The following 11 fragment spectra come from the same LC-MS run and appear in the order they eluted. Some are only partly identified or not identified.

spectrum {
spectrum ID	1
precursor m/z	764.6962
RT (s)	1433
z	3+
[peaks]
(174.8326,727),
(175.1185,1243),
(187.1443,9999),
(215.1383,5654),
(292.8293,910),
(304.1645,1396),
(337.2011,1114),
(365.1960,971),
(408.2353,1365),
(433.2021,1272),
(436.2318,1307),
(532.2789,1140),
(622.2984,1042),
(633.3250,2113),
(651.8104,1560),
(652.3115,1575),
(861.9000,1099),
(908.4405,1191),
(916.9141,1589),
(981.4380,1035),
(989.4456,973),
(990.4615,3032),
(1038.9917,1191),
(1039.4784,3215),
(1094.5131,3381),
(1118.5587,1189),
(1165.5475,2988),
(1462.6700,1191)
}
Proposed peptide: TLVEQC(cam)VN(deam)NDKDELTVEER (low) or TLVEQC(cam)VNN(deam)DKDELTVEER (low)
Same sequence; the site is what is uncertain.
Ion assignments (top candidate): a2 at 187.1443 | b2 at 215.1383 | y17++ at 1039.4784 | y8 at 990.4615 | y5 at 633.3250 | y15-NH3++ at 916.9141 | b11++ isotope at 652.3115 | b11++ at 651.8104 | y2 at 304.1645 | y3 at 433.2021 | y1 at 175.1185 | y12 at 1462.6700 | y9 at 1118.5587 | y4 at 532.2789 | y16-NH3++ at 981.4380 | y6-NH3++ at 365.1960

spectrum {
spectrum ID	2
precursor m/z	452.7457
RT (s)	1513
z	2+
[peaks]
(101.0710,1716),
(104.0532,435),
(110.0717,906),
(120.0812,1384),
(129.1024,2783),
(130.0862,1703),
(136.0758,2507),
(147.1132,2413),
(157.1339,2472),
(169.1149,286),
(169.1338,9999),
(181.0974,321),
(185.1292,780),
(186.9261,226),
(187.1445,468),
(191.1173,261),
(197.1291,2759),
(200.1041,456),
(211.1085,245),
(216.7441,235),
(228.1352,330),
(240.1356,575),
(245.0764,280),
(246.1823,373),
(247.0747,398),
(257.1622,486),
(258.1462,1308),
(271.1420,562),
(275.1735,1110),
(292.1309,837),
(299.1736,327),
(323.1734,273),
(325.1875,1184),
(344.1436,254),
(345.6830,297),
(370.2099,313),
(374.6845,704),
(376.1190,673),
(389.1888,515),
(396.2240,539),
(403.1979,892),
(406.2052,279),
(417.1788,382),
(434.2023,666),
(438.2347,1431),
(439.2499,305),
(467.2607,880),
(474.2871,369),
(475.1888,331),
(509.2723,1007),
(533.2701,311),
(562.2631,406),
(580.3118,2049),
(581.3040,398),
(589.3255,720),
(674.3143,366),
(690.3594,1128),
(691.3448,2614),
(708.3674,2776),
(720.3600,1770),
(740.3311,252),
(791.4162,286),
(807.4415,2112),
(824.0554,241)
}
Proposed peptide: PVQAAYQK (fairly high)
Chemical formula: C41H65N11O12
Calculated mass: 903.4814 Da
Bond coverage: 7 of 7
Ion assignments: a2 at 169.1338 | y1-H2O at 129.1024 | y6 at 708.3674 | b2 at 197.1291 | y6-NH3 at 691.3448 | immonium Y at 136.0758 | y1 at 147.1132 | y7 at 807.4415 | y5 at 580.3118 | immonium Q at 101.0710 | y1-NH3 at 130.0862 | y3 at 438.2347 | y2-NH3 at 258.1462 | b3 at 325.1875 | y2 at 275.1735 | y4 at 509.2723 | b5 at 467.2607 | internal-YQ at 292.1309 | internal-QAAY at 434.2023 | internal-QAA at 271.1420 | b4 at 396.2240 | y2-H2O at 257.1622 | internal-QA at 200.1041 | internal-VQ at 228.1352 | internal-VQA at 299.1736 | internal-VQAA at 370.2099

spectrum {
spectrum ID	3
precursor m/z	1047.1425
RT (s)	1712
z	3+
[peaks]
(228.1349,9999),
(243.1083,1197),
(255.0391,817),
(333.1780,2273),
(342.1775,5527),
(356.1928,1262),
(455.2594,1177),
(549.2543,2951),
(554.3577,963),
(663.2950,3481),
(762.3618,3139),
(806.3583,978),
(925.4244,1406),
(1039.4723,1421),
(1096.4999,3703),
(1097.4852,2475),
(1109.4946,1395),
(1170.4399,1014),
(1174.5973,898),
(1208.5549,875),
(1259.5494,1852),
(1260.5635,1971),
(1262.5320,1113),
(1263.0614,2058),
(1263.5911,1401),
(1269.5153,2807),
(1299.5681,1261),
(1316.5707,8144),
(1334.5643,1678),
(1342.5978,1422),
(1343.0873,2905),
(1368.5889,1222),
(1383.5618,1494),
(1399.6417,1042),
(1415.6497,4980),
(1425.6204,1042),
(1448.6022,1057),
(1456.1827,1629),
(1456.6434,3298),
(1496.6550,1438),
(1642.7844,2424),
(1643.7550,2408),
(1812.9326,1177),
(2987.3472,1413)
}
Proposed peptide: VQNLC(cam)GDDTADHAVN(deam)IVGYGNYVNSEGEK (fairly high)
Chemical formula: C131H199N37O51S
Calculated mass: 3138.3836 Da
Bond coverage: 15 of 28
Ion assignments: b2 at 228.1349 | y12 at 1316.5707 | b3 at 342.1775 | y13 at 1415.6497 | y10 at 1096.4999 | y6 at 663.2950 | y27++ at 1456.6434 | y7 at 762.3618 | y5 at 549.2543 | y25++ at 1343.0873 | y15 at 1643.7550 | y3 at 333.1780 | y24++ at 1263.0614 | y11 isotope at 1260.5635 | y11 at 1259.5494 | y25-NH3++ at 1334.5643 | b14 at 1496.6550 | y9 at 1039.4723 | y8 at 925.4244 | internal-QNL at 356.1928 | y12-NH3 at 1299.5681 | internal-QN at 243.1083 | b4 at 455.2594 | y26++ at 1399.6417

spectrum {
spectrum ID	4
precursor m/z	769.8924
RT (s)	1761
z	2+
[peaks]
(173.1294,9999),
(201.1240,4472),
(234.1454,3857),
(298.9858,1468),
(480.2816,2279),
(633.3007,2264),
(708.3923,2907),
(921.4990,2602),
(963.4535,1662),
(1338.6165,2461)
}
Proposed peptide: SLSDSQNVDIFVSK (fairly high)
Chemical formula: C66H107N17O25
Calculated mass: 1537.7624 Da
Bond coverage: 5 of 13
Ion assignments: a2 at 173.1294 | b2 at 201.1240 | y2 at 234.1454 | y6 at 708.3923 | y8 at 921.4990 | y4 at 480.2816

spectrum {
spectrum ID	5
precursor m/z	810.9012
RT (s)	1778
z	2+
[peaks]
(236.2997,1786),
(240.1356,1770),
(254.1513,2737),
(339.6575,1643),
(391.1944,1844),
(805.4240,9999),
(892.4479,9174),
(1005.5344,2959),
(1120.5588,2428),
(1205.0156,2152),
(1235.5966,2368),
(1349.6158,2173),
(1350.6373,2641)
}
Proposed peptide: ASLNDDLSPLQYER (fairly high)
Chemical formula: C69H109N19O26
Calculated mass: 1619.7791 Da
Bond coverage: 6 of 13
Ion assignments: y6 at 805.4240 | y7 at 892.4479 | y8 at 1005.5344 | b3-H2O at 254.1513 | y9 at 1120.5588 | y10 at 1235.5966 | y11 at 1349.6158

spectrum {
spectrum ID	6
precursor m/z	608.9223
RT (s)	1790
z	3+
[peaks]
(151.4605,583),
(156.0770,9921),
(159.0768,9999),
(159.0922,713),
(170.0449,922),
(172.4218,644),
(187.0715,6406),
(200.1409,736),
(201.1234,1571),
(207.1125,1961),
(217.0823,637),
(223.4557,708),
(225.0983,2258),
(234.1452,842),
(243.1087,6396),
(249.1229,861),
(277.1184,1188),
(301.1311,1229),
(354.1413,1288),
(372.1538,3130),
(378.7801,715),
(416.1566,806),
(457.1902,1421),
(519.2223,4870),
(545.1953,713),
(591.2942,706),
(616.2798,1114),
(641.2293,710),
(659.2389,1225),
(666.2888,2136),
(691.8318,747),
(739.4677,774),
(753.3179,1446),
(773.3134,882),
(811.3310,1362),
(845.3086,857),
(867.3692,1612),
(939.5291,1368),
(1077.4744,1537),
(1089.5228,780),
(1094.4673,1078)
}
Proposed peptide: GEEDYHNLNSFFESH (high)
Chemical formula: C80H105N21O29
Calculated mass: 1823.7387 Da
Bond coverage: 10 of 14
Ion assignments: a2 at 159.0768 | y1 at 156.0770 | b2 at 187.0715 | y2 at 243.1087 | y4 at 519.2223 | y3 at 372.1538 | y2-H2O at 225.0983 | y5 at 666.2888 | y7 at 867.3692 | y9-NH3 at 1077.4744 | y6 at 753.3179 | y13-NH3++ at 811.3310 | y3-H2O at 354.1413 | internal-YH at 301.1311 | internal-FE at 277.1184 | y10++ at 616.2798 | internal-FE-CO at 249.1229 | b7 at 845.3086 | internal-DYH at 416.1566 | internal-ES at 217.0823

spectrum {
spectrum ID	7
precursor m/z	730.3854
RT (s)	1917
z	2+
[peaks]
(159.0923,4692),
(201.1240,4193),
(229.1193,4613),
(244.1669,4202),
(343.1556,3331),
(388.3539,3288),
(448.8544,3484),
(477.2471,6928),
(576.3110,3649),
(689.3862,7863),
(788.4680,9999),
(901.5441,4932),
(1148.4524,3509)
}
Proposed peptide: LDNDVDKVC(cam)IIR (very low)
Ion assignments: y6 at 788.4680 | b2 at 229.1193 | a2 at 201.1240 | b3 at 343.1556

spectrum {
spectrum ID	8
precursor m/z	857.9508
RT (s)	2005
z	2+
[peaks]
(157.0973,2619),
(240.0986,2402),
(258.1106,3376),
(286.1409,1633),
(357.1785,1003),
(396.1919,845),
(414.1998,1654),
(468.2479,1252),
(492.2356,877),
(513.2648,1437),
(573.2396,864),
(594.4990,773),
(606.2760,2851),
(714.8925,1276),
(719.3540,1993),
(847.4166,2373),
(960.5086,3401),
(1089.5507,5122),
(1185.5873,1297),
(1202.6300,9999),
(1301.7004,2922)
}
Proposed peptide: unassigned

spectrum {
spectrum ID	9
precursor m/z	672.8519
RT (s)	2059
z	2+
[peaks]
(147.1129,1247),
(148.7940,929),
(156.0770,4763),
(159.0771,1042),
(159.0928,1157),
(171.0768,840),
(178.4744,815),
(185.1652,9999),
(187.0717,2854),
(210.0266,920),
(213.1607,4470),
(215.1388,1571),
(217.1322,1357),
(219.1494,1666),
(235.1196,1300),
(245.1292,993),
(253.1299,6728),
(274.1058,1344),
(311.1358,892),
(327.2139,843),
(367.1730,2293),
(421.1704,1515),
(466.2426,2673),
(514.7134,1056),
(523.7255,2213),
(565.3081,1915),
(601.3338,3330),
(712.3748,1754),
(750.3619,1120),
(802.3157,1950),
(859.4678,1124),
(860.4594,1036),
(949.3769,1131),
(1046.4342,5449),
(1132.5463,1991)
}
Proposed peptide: VLSGEFFVVNPH (high)
Chemical formula: C64H93N15O17
Calculated mass: 1343.6874 Da
Bond coverage: 7 of 11
Ion assignments: a2 at 185.1652 | y2 at 253.1299 | y1 at 156.0770 | b2 at 213.1607 | internal-GE at 187.0717 | y4 at 466.2426 | y3 at 367.1730 | y10 at 1132.5463 | y5 at 565.3081 | y6 at 712.3748 | internal-SGEF at 421.1704 | internal-SGE at 274.1058 | y2-H2O at 235.1196 | internal-GE-CO at 159.0771

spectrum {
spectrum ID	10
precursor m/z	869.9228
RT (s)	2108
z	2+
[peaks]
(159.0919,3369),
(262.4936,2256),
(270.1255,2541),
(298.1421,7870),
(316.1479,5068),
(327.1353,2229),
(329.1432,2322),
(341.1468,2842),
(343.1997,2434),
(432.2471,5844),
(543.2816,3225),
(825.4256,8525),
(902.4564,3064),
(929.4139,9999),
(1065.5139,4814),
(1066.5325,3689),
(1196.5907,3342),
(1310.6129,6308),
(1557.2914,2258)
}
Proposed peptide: DSLINMYNDLQN(deam)GLK (medium)
Ion assignments: b3-H2O at 298.1421 | y11 at 1310.6129 | y4 at 432.2471 | b3 at 316.1479 | y9 at 1065.5139 | b5 at 543.2816 | y8 at 902.4564

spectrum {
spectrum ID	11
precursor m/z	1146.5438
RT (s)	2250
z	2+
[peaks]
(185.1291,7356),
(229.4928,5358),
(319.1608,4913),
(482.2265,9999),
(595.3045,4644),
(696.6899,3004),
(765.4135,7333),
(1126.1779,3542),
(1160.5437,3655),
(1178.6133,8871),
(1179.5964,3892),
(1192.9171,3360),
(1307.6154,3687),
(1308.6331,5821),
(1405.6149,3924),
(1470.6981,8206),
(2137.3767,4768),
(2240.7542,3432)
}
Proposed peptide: ALMYDDIYEGENIGLIYGDK (fairly high)
Chemical formula: C103H154N22O35S
Calculated mass: 2291.0668 Da
Bond coverage: 7 of 19
Ion assignments: y4 at 482.2265 | y11 at 1178.6133 | y13 at 1470.6981 | b2 at 185.1291 | y7 at 765.4135 | y3 at 319.1608 | y5 at 595.3045

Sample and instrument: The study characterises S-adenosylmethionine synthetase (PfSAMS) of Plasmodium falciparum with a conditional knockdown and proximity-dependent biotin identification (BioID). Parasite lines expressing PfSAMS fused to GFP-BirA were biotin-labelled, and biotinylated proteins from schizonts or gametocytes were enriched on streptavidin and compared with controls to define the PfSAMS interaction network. Sample details: organism: Plasmodium falciparum; strain: NF54; extract: streptavidin pull-down of biotinylated proteins; method: nanoLC-MS/MS Orbitrap Exploris 480 DDA positive mode. Proteins were cut into peptides with trypsin. The method of fragmentation was HCD.